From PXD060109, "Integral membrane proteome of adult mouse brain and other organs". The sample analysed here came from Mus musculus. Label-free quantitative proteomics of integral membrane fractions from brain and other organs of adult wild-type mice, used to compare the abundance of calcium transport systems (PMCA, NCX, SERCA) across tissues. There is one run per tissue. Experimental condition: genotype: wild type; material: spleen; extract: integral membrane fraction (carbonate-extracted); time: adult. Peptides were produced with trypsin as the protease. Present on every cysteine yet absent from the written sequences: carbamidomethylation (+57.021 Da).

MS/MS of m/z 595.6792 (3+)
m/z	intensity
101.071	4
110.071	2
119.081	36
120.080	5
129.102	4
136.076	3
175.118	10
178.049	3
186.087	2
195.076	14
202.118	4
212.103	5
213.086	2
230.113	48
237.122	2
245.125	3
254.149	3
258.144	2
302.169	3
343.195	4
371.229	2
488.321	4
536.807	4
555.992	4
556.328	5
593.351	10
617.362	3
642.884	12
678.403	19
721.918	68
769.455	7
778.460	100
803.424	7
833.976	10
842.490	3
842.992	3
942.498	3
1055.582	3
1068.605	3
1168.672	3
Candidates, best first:
1. TQLSAVLLRGEEILSR - secure
Modified residues: none
Molecular formula: C77H137N23O25
Precursor mass error: +0.1 ppm
Intensity explained: 80%
Cleavages seen: 11 of 15
From protein: Intercellular adhesion molecule 1 (Icam1, P13597)
Location: 143-158
Fragment assignments: 175.118: y1 +R, 488.321: y4 +ILS, 617.362: y5 +E, 803.424: y7 +GE, 536.807: y9^2+ +LR, 593.351: y10^2+ +L, 642.884: y11^2+ +V, 678.403: y12^2+ +A, 721.918: y13^2+ +S, 778.460: y14^2+ +L, 842.490: y15^2+ +Q, 230.113: b2 +TQ, 343.195: b3 +L, 1168.672: b11, 245.125: y2-NH3, 942.498: y8-NH3, 1055.582: y9-NH3, 769.455: y14-H2O^2+, 833.976: y15-NH3^2+, 212.103: b2-H2O, 213.086: b2-NH3, 202.118: a2, 258.144: internal SAV, 371.229: internal LSAV, 101.071: immonium Q, 842.992: y15^2+ isotope